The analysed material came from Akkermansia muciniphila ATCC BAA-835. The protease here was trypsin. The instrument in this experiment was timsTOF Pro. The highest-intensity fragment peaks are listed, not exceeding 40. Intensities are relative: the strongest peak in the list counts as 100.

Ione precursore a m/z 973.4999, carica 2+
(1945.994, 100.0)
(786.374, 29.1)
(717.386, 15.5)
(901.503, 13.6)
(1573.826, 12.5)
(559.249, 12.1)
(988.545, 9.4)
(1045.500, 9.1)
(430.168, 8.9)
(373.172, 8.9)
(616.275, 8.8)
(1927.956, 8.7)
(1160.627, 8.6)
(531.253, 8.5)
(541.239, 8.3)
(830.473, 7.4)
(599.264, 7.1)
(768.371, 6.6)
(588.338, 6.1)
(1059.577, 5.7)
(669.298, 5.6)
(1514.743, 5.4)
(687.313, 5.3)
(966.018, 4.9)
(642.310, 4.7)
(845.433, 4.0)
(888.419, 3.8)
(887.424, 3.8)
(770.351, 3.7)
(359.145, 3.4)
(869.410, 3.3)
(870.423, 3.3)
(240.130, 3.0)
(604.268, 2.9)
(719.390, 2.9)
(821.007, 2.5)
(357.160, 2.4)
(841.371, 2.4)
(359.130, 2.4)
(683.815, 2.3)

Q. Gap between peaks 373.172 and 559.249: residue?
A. It works out to 186.077, which fits tryptophan (W) (residue mass 186.079).

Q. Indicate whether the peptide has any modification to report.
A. No modifications to list.

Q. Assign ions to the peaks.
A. {"588.338": "y5", "717.386": "y6 +E", "830.473": "y7 +I", "901.503": "y8 +A", "988.545": "y9 +S", "1059.577": "y10 +A", "1160.627": "y11 +T", "1573.826": "y15", "373.172": "b4", "559.249": "b5 +W", "616.275": "b6 +G", "687.313": "b7 +A", "786.374": "b8 +V", "887.424": "b9 +T", "1045.500": "b11 +AS", "240.130": "b3-H2O", "541.239": "b5-H2O", "669.298": "b7-H2O", "768.371": "b8-H2O", "869.410": "b9-H2O", "531.253": "a5", "1945.994": "precursor", "430.168": "internal DWGA", "888.419": "b9 iso1"}

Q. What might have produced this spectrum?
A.
1) ASVDWGAVTASAIESNIVR | near certain, 99%